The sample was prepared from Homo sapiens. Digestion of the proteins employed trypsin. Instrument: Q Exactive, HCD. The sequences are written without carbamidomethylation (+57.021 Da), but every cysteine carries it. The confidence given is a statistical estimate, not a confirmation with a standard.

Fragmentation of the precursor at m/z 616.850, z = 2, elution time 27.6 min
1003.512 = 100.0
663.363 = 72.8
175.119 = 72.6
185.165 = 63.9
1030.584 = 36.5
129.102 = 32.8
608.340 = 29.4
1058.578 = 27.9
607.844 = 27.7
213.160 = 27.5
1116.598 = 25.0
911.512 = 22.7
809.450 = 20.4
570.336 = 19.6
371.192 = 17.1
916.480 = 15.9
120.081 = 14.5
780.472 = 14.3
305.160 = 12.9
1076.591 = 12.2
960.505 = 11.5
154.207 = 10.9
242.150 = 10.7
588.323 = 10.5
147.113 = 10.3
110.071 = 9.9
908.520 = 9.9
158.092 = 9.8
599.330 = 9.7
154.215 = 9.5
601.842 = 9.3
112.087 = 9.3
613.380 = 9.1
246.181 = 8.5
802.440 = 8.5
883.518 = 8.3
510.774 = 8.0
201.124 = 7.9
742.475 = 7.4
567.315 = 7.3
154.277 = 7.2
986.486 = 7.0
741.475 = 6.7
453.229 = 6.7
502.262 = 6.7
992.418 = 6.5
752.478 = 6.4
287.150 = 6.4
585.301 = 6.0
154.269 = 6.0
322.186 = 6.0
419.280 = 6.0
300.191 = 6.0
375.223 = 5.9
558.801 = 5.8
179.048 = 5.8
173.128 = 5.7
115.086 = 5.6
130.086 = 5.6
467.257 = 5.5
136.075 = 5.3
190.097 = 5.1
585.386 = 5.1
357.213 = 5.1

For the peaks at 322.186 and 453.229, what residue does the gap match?
Delta = 131.043; match: methionine (M) (residue mass 131.040).

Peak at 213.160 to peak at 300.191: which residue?
A difference of 87.031 is observed; it matches serine (S), residue mass 87.032.

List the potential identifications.
- VLSNRPIMFR	confident

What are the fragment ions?
112.087 imm(R-17)
120.081 imm(F)
158.092 y1-17
173.128 internal-LS-28
175.119 y1
185.165 a2
201.124 internal-LS
213.160 b2
300.191 b3
305.160 y2-17
322.186 y2
453.229 y3
467.257 y7^2+
502.262 y8-17^2+
510.774 y8^2+
558.801 y9-17^2+
567.315 y9^2+
570.336 b5
607.844 parent-18^2+
608.340 parent-17^2+
663.363 y5
752.478 a7
780.472 b7
802.440 y6-17
883.518 a8
911.512 b8
916.480 y7-17
1003.512 y8-17
1030.584 a9
1058.578 b9
1116.598 y9-17

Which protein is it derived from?
Ras GTPase-activating protein-binding protein 1 (G3BP1, Q13283), residues 394 to 403.

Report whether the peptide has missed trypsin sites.
Missed cleavages: none.